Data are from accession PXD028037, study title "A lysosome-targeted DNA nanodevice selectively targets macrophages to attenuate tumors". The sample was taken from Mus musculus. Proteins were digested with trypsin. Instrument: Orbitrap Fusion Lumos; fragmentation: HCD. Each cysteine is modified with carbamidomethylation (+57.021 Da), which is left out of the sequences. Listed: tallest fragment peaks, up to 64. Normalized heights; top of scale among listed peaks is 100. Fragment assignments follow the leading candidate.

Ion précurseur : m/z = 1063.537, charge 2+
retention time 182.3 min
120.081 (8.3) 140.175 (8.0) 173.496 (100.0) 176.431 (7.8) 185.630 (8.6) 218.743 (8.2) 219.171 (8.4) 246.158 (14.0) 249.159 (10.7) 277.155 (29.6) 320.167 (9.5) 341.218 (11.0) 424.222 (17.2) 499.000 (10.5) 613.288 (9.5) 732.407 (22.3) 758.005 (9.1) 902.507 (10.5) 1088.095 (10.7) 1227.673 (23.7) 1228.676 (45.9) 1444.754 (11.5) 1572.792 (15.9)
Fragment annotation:
y2 +AR 246.158
y6 732.407
y8 +GL 902.507
y11 +PDL 1227.673
b2 +YL 277.155
b3 +F 424.222
a2 249.159
immonium F 120.081
Matches:
1) YLFMGASEPDLGLPLFEAR, 90%
Elemental formula: C99H148N22O28S; Matched intensity: 33%; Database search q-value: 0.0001; Residues whose order the peaks leave open: Y1-L2, M4-E8, P9-L11, G12-L13, P14-E17, A18-R19